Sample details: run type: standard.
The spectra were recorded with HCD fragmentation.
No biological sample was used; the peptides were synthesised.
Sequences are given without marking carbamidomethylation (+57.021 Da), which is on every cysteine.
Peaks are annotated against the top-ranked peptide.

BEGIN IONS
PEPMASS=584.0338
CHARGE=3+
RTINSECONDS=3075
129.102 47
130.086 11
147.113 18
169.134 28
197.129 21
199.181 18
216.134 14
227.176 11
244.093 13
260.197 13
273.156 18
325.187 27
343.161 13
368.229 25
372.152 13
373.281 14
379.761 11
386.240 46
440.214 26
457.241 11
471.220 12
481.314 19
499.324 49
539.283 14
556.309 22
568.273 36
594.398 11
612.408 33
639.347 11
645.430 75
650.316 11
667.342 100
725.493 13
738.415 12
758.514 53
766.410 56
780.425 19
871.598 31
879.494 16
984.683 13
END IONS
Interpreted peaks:
147.113	y1
260.197	y2
373.281	y3
645.430	y6
758.514	y7
379.761	y7^2
871.598	y8
984.683	y9
197.129	b2
539.283	b5
667.342	b6
766.410	b7
879.494	b8
129.102	y1-H2O
130.086	y1-NH3
650.316	b6-NH3
169.134	a2
639.347	a6
738.415	a7
199.181	internal LL-CO
216.134	internal SK
227.176	internal LL
244.093	internal QD
273.156	internal GSK
325.187	internal PVQ
343.161	internal VQD
372.152	internal QDQ
386.240	internal LGSK
440.214	internal PVQD
471.220	internal VQDQ
568.273	internal PVQDQ
Sequence: VPVQDQVLLLGSKILK
ID confidence: 98%
Modified residues: none; Elemental formula: C81H144N20O22; Share of listed intensity explained: 80%; Bond coverage: 10 of 15; Observed mass: 1749.080 Da